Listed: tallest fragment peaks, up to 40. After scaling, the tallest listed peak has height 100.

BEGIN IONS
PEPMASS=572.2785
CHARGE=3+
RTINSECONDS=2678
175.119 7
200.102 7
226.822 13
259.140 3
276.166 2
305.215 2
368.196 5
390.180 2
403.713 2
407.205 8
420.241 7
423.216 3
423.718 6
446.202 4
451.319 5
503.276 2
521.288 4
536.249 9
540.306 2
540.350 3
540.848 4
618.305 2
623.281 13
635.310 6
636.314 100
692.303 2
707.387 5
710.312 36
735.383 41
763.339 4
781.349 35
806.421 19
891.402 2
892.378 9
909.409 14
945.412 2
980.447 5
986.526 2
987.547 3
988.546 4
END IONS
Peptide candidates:
  [TMTpro]-DTDVAQASSEMTR (confident)
Chemical formula: C62[13C]7H116N18[15N]2O28S | Theoretical neutral mass: 1713.8164 Da | Intensity explained: 85% | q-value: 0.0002 | Neutral mass: 1713.814 Da | Stretches of unproven order: none
Fragment matches:
y1 175.12
y2 276.17
y3 407.21
y4 536.25
y5 623.28
y6 710.31
y7 781.35
y8 909.41
y9 980.45
b1 420.24
b2 521.29
b3 636.31
b4 735.38
b5 806.42
y2-NH3 259.14
y3-NH3 390.18
y6-H2O 692.30
y7-H2O 763.34
y8-H2O 891.40
y8-NH3 892.38
y8-H2O^2+ 446.20
b2-H2O 503.28
b3-H2O 618.31
a4 707.39
AQ internal 200.10
cleaved tag 305.22

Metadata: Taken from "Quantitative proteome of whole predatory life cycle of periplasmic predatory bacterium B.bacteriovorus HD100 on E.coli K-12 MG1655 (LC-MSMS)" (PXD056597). The sample comes from Bdellovibrio bacteriovorus HD100. Sample details: strain: HD100 and K-12 MG1655; material: cell pellet; genotype: wild type; medium: Ca/HEPES buffer. Proteins were digested with trypsin. Measured on Orbitrap Fusion Lumos.